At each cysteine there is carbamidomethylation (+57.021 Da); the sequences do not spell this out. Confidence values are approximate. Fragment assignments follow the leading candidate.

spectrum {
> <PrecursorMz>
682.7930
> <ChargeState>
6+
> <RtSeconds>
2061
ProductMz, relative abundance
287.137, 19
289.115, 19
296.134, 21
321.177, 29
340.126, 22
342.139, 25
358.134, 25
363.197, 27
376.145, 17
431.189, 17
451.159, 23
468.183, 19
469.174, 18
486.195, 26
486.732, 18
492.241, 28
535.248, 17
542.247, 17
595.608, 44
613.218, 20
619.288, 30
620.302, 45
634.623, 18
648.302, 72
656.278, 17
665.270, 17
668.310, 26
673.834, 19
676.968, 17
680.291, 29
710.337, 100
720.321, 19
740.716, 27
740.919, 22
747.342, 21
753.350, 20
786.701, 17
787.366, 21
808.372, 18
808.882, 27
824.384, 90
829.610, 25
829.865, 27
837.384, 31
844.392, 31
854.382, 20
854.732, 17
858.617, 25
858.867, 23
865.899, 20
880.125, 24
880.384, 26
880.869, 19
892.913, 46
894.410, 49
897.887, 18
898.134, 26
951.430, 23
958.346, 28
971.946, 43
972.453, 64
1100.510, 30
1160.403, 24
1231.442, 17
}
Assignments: 363.197 y3, 492.241 y4, 620.302 y5, 844.392 y7, 972.453 y8, 486.732 y8^2, 1100.510 y9, 619.288 y10^2, 824.384 y15^2, 892.913 y16^2, 595.608 y16^3, 971.946 y18^2, 648.302 y18^3, 710.337 y20^3, 786.701 y22^3, 289.115 b4, 376.145 b5, 542.247 y9-NH3^2, 787.366 y14-NH3^2, 358.134 b5-H2O, 486.195 b6-H2O, 287.137 int SQA, 296.134 int SAH
Peptide: GSSGSQASDSEGHSEESDTQSVSAHGQAGPHQQSHQESTR
Estimated confidence: 90%
Alternatives: none found
Chemical formula: C158H243N57O72
Monoisotopic mass: 4090.7106 Da
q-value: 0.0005
Protein match: Filaggrin (FLG, P20930)
Taxon: Homo sapiens
Precursor neutral mass: 4090.714 Da
Order not fixed by the main ion series: G1-G4, Q6-D18, T19-Q20, S21-V22, S23-A24, G26-P30, S34-H35, S38-R40

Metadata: Species: Homo sapiens. Sample conditions: material: reconstructed human epidermis; treatment: phthalic anhydride (13C). Peptides were produced with trypsin as the protease. Spectra were acquired on Q Exactive HF.